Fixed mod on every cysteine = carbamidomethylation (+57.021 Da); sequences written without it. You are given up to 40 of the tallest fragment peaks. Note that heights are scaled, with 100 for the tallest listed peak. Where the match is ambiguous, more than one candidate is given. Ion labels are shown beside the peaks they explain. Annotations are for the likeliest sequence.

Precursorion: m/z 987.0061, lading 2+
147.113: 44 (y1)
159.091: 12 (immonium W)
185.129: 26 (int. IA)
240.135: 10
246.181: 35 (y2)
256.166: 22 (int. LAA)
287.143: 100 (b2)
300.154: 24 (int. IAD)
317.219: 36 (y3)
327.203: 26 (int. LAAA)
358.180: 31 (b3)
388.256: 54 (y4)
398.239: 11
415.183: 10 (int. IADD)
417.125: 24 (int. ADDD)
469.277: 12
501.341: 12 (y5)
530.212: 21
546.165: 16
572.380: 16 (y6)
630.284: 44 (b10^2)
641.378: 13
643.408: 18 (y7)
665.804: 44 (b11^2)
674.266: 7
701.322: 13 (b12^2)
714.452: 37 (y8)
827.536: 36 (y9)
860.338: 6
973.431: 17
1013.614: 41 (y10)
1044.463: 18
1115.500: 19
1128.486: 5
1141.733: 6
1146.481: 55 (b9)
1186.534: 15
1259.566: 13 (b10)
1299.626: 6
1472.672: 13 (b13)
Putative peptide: (+42.01)-MIADDDEKWLAAAIAAVK
Confidence: 99%
Calculated monoisotopic mass: 1971.9976 Da
Error: +0.0 ppm
Share of listed intensity explained: 81%
Bond coverage: 12 of 17
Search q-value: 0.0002
Stretches of unproven order: M1-I2, D4-K8

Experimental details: The biological material was derived from Arabidopsis thaliana. Conditions of this sample: strain: Col-0; material: roots; treatment: naphthyl acetic acid; dose: 5 µM; time: 3 days after treatment (17 days growth); medium: 0.3x Murashige and Skoog, 1% sucrose, liquid; extract: anti-GFP co-immunoprecipitation of crosslinked microsomes. Proteolysis: trypsin. The peptides were measured on Q Exactive.